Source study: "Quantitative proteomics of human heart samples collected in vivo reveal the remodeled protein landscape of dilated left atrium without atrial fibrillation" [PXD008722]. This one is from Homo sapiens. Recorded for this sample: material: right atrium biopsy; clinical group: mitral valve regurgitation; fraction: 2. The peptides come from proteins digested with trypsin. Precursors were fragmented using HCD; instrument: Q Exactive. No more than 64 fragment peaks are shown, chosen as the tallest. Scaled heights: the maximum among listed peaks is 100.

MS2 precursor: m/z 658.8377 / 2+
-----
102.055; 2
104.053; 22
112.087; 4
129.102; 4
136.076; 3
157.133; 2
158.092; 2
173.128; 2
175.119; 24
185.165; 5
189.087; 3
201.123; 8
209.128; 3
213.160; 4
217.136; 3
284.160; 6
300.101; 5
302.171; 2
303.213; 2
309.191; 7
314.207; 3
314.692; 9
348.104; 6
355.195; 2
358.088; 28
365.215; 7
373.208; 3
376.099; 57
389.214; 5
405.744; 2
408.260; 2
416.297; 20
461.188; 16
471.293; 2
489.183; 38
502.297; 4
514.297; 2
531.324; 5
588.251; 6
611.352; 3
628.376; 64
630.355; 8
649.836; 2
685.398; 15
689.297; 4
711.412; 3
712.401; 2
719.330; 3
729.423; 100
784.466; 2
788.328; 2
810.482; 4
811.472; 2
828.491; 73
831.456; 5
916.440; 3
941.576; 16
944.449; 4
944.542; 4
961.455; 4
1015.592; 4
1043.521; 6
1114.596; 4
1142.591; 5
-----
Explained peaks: 104.053: M immonium, 112.087: R-NH3 immonium, 158.092: y1-NH3, 173.128: internal VT-CO, 175.119: y1, 185.165: internal LV-CO, 201.123: internal VT, 213.160: internal LV, 303.213: y2, 314.207: internal LVT, 314.692: y5++, 348.104: a3, 358.088: b3-H2O, 365.215: y6++, 376.099: b3, 405.744: y7-H2O++, 416.297: y3, 461.188: a4, 471.293: y8++, 489.183: b4, 514.297: y4-NH3, 531.324: y4, 588.251: b5, 611.352: y5-NH3, 628.376: y5, 649.836: prec-H2O++, 689.297: b6, 711.412: y6-H2O, 712.401: y6-NH3, 729.423: y6, 810.482: y7-H2O, 811.472: y7-NH3, 828.491: y7, 941.576: y8
Suggested sequence: C(pyrocam)TMLVTPDLKR (medium, 70%)